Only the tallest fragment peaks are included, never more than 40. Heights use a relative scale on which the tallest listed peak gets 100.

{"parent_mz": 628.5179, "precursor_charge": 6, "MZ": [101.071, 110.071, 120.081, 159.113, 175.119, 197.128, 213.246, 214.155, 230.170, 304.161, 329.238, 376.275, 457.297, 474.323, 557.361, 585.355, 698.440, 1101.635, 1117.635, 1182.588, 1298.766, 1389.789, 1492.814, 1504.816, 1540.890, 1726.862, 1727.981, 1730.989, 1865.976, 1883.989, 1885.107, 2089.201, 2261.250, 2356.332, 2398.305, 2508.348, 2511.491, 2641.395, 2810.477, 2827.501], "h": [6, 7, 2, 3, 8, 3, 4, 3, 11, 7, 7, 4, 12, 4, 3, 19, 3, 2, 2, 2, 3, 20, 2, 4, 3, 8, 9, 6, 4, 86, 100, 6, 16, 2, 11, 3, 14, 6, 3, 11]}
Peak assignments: y10 at 1389.789, b3 at 585.355, y16 at 2261.250, b2 at 457.297, y17 at 2398.305, y21 at 2827.501, cleaved tag at 230.170, y1 at 175.119, b1 at 329.238, Imm-H at 110.071, y19 at 2641.395, Imm-Q at 101.071, y14 at 2089.201, y11 at 1504.816, b4 at 698.440, y18-H2O at 2508.348, y21-NH3 at 2810.477, a3 at 557.361
Sequence: [TMT6plex]-VQQLQISVDQHGDNLK[TMT6plex]N[Deamidated]TK[TMT6plex]SEIAELNR
Confidence: 0.85
Lower-ranked matches: something unlisted (prob. 0.15)
Modified residues: a TMT 6/10/11-plex tag on the N-terminus, a TMT 6/10/11-plex tag on K16, deamidation on N17 and a TMT 6/10/11-plex tag on K19
Molecular formula: C153[13C]12H276N43[15N]3O53
Theoretical neutral mass: 3765.0630 Da
Precursor error: +0.2 ppm
Matched intensity: 36%
Bond coverage: 12 of 26
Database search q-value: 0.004
Precursor neutral mass: 3765.064 Da
Residues whose order the peaks leave open: Q5-I6, S7-V8, D9-Q10, G12-D13, N14-K16, T18-N26

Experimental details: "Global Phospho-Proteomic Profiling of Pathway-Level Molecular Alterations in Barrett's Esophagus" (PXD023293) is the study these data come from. In terms of species, the sample is from Homo sapiens. Experimental condition: material: esophageal biopsy; multiplexed: Barrett's esophagus, paired adjacent normal and non-Barrett's control biopsies. For digestion, trypsin was used. Spectra were acquired on Q Exactive HF-X. These are deconvoluted peaks, so an ion of higher charge, the precursor included, can appear at its 1+ m/z.